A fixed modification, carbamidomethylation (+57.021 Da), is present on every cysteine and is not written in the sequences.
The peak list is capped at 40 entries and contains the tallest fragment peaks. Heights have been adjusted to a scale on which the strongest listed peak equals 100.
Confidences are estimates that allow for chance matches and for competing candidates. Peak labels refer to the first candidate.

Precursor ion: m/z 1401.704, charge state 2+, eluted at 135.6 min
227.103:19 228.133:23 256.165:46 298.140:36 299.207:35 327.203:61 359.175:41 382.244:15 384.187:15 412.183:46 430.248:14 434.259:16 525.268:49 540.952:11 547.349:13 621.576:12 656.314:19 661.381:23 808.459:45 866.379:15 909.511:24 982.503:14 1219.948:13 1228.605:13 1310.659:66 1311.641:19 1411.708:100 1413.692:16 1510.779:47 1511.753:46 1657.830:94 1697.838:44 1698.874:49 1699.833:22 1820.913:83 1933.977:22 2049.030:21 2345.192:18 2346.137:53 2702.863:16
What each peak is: 1411.71: y13, 1657.83: y15, 1820.91: y16, 1310.66: y12, 327.20: b4, 525.27: internal PEANL, 1510.78: y14, 256.17: b3, 412.18: internal PEAN, 808.46: y7, 359.18: internal VGAM, 298.14: internal PEA, 299.21: a4, 909.51: y8, 661.38: y6, 228.13: internal NL, 1933.98: y17, 227.10: internal PE, 2345.19: y21, 434.26: y4, 982.50: b10, 547.35: y5
Leading candidate: VVGAMPEANLYFVTSAQDTFNLSSLK
Certainty: 99%
Chemical formula: C126H196N30O40S; Monoisotopic mass: 2801.3946 Da; Bonds covered: 14 of 25; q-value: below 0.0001; Protein: ASP external chaperone domain-containing protein (Bd0375, Q6MQT5); Protein positions: 196-221; Species: Bdellovibrio bacteriovorus; Observed mass: 2801.393 Da

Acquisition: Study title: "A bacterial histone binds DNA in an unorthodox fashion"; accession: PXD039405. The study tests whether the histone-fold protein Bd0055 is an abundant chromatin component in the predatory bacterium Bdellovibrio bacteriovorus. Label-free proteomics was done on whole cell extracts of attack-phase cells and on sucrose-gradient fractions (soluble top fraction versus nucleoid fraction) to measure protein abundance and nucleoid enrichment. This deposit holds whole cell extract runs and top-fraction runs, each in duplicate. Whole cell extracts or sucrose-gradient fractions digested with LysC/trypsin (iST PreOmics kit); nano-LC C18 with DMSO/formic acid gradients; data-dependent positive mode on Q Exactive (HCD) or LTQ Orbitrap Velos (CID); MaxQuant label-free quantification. The sample: organism: Bdellovibrio bacteriovorus; material: cells; extract: whole cell extract; method: Q Exactive, HCD, 120 min gradient. Peptides were generated by digestion with trypsin. Fragmentation type: HCD.